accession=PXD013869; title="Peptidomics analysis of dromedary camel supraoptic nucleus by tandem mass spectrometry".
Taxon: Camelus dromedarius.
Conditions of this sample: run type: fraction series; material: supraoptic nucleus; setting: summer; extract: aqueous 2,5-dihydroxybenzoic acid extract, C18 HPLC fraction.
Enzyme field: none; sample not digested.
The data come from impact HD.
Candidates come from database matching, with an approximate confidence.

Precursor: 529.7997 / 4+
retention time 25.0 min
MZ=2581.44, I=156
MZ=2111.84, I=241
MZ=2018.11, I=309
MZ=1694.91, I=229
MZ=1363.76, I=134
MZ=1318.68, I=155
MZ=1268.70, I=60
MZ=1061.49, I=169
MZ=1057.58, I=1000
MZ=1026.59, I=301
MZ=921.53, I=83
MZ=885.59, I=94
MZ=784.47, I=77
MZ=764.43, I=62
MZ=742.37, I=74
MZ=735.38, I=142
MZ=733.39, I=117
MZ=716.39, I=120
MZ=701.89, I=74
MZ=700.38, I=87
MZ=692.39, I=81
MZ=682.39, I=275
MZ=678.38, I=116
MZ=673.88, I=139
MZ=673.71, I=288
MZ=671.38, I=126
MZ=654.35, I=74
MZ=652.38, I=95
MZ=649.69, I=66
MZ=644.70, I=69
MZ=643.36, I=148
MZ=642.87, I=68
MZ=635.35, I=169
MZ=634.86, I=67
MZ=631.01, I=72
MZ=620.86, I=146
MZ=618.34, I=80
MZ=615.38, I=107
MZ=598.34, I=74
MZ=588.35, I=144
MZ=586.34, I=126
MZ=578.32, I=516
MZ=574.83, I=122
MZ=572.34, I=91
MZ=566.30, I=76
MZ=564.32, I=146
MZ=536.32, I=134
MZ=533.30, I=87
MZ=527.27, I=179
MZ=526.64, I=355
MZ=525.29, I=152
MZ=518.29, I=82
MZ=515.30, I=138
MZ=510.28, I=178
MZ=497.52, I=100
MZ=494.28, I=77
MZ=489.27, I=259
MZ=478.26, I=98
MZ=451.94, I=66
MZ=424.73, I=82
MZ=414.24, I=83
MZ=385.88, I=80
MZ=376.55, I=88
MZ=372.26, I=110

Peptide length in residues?
18 amino acid residues.

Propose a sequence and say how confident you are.
PPVKTKFGYHIIM[+15.9949]VEGRK - 99%

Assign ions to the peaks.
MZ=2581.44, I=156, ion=?
MZ=2111.84, I=241, ion=?
MZ=2018.11, I=309, ion=?
MZ=1694.91, I=229, ion=y14
MZ=1363.76, I=134, ion=?
MZ=1318.68, I=155, ion=y11
MZ=1268.70, I=60, ion=b11
MZ=1061.49, I=169, ion=?
MZ=1057.58, I=1000, ion=?
MZ=1026.59, I=301, ion=?
MZ=921.53, I=83, ion=?
MZ=885.59, I=94, ion=?
MZ=784.47, I=77, ion=y7-CH4SO
MZ=764.43, I=62, ion=?
MZ=742.37, I=74, ion=?
MZ=735.38, I=142, ion=y6
MZ=733.39, I=117, ion=y12++
MZ=716.39, I=120, ion=?
MZ=701.89, I=74, ion=?
MZ=700.38, I=87, ion=?
MZ=692.39, I=81, ion=?
MZ=682.39, I=275, ion=b12-H2O++
MZ=678.38, I=116, ion=?
MZ=673.88, I=139, ion=?
MZ=673.71, I=288, ion=y17+++
MZ=671.38, I=126, ion=y6-CH4SO
MZ=654.35, I=74, ion=?
MZ=652.38, I=95, ion=?
MZ=649.69, I=66, ion=?
MZ=644.70, I=69, ion=?
MZ=643.36, I=148, ion=?
MZ=642.87, I=68, ion=?
MZ=635.35, I=169, ion=?
MZ=634.86, I=67, ion=b11++
MZ=631.01, I=72, ion=?
MZ=620.86, I=146, ion=?
MZ=618.34, I=80, ion=?
MZ=615.38, I=107, ion=?
MZ=598.34, I=74, ion=?
MZ=588.35, I=144, ion=y5
MZ=586.34, I=126, ion=?
MZ=578.32, I=516, ion=b10++
MZ=574.83, I=122, ion=?
MZ=572.34, I=91, ion=?
MZ=566.30, I=76, ion=?
MZ=564.32, I=146, ion=?
MZ=536.32, I=134, ion=?
MZ=533.30, I=87, ion=?
MZ=527.27, I=179, ion=?
MZ=526.64, I=355, ion=?
MZ=525.29, I=152, ion=precursor-H2O++++
MZ=518.29, I=82, ion=?
MZ=515.30, I=138, ion=?
MZ=510.28, I=178, ion=b13+++
MZ=497.52, I=100, ion=?
MZ=494.28, I=77, ion=?
MZ=489.27, I=259, ion=y4
MZ=478.26, I=98, ion=?
MZ=451.94, I=66, ion=?
MZ=424.73, I=82, ion=y7++
MZ=414.24, I=83, ion=?
MZ=385.88, I=80, ion=b10+++
MZ=376.55, I=88, ion=?
MZ=372.26, I=110, ion=?

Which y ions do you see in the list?
y4, y5, y6, y7, y11, y12, y14 and y17.